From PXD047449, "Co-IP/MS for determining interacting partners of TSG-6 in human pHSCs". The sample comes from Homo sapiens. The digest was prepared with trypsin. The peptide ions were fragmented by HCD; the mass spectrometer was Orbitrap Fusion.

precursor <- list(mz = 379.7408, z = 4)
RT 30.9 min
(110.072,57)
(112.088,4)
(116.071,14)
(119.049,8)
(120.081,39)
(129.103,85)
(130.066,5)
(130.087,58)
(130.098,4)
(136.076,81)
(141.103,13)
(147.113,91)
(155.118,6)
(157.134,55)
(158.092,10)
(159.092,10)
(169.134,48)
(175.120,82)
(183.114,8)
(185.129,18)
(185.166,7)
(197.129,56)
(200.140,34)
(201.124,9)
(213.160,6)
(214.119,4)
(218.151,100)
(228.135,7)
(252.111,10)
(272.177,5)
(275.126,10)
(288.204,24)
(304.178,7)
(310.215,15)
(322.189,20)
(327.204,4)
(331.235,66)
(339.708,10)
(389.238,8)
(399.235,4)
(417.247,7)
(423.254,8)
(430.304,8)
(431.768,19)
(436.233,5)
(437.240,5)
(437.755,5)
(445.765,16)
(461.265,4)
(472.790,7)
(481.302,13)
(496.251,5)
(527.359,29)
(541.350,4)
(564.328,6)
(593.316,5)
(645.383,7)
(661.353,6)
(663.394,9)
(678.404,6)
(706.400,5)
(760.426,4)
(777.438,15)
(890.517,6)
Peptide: AIHNKVNIVPVIAK
Probability correct: 99%
Modifications: none | Error: +2.9 ppm | Bond coverage: 12 of 13 | Organism: Homo sapiens | Residues the ladder does not order: A1-I2
Ions assigned: 110.072 = imm H, 129.103 = y1-H2O, 130.087 = y1-NH3, 147.113 = y1, 157.134 = a2, 169.134 = VP-CO internal, 185.129 = b2, 185.166 = IV-CO internal, 197.129 = VP internal, 200.140 = y2-H2O, 201.124 = y2-NH3, 213.160 = IV internal, 214.119 = VN internal, 218.151 = y2, 228.135 = NI internal, 252.111 = HN internal, 304.178 = b3-H2O, 310.215 = IVP internal, 322.189 = b3, 327.204 = VNI internal, 331.235 = y3, 430.304 = y4, 436.233 = b4, 445.765 = b8^2, 527.359 = y5, 564.328 = b5, 645.383 = b6-H2O, 663.394 = b6, 777.438 = b7, 890.517 = b8